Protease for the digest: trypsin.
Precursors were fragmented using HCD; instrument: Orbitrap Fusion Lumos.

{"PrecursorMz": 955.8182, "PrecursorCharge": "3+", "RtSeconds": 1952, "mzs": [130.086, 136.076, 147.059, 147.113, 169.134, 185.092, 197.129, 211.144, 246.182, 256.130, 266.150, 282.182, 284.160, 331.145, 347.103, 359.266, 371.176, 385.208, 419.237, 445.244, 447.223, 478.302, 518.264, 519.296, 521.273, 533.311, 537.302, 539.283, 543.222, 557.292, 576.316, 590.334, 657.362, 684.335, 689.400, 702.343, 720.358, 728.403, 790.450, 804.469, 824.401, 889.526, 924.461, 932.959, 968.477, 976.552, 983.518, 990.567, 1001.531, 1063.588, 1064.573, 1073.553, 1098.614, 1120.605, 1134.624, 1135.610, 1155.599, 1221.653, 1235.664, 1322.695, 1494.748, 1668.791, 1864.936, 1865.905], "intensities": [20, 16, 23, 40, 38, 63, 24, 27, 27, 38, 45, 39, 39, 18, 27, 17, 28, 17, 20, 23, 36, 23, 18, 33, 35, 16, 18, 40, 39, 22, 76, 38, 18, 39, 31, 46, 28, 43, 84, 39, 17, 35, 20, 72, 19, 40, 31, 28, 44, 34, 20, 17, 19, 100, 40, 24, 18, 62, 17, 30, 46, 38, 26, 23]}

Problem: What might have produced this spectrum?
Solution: TTAPSVYPLAPVC(+71.04)GDTTGSSVTLGC(+57.02)LVK
Match probability: 0.90

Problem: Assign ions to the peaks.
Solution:
m/z 147.11: y1
m/z 246.18: y2
m/z 359.27: y3
m/z 519.30: y4
m/z 576.32: y5
m/z 689.40: y6
m/z 790.45: y7
m/z 889.53: y8
m/z 976.55: y9
m/z 1063.59: y10
m/z 1120.61: y11
m/z 1221.65: y12
m/z 1322.70: y13
m/z 1494.75: y15
m/z 1668.79: y16
m/z 1864.94: y18
m/z 932.96: y18++
m/z 968.48: y19++
m/z 1073.55: y21++
m/z 557.29: b6
m/z 720.36: b7
m/z 1001.53: b10
m/z 130.09: y1-NH3
m/z 924.46: y18-NH3++
m/z 185.09: b2-H2O
m/z 256.13: b3-H2O
m/z 539.28: b6-H2O
m/z 702.34: b7-H2O
m/z 983.52: b10-H2O
m/z 169.13: PV-CO internal
m/z 197.13: PV internal
m/z 211.14: PL internal
m/z 266.15: PSV-H2O internal
m/z 282.18: PLA internal
m/z 284.16: PSV internal
m/z 331.15: VC(+71.04)G internal
m/z 347.10: C(+71.04)GD internal
m/z 371.18: PVC(+71.04) internal
m/z 445.24: YPLA internal
m/z 447.22: PSVY internal
m/z 478.30: PLAPV internal
m/z 543.22: PVC(+71.04)GD internal
m/z 657.36: PSVYPL internal
m/z 136.08: immonium Y

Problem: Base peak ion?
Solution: It is y11 at m/z 1120.605: the last 11 residues (GSSVTLGCLVK), charge 1+.

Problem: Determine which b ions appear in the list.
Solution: b6, b7 and b10.